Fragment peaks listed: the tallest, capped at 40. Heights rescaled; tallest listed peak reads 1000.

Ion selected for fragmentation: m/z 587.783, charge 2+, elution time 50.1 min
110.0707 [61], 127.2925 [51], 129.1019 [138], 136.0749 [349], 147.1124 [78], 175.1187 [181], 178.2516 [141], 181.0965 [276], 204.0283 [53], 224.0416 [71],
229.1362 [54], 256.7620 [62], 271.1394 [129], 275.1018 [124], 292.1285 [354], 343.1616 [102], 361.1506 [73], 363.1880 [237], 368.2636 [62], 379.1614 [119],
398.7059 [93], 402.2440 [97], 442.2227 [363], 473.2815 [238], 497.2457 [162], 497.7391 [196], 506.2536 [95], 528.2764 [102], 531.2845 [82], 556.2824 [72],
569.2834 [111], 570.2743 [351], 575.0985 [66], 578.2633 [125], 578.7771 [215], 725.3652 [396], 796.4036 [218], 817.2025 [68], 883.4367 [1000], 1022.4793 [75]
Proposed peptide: YQSAHDAINR, high, 99%
Formula: C49H75N17O17 | Theoretical neutral mass: 1173.5527 Da | Explained intensity: 67% | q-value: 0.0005 | Observed mass: 1173.551 Da | Stretches of unproven order: H5-D6, I8-N9
Ion assignments: y1 (175.1187) | y3 (402.2440) | y4 (473.2815) | y6 (725.3652) | y6(2+) (363.1880) | y7 (796.4036) | y7(2+) (398.7059) | y8 (883.4367) | y8(2+) (442.2227) | y9(2+) (506.2536) | b2 (292.1285) | b3 (379.1614) | y9-H2O(2+) (497.2457) | y9-NH3(2+) (497.7391) | b2-NH3 (275.1018) | b3-H2O (361.1506) | prec-H2O(2+) (578.7771) | imm H (110.0707) | imm Y (136.0749)

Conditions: Sample details: organism: Saccharomyces cerevisiae. Proteins were cut into peptides with trypsin. Frag. method: HCD.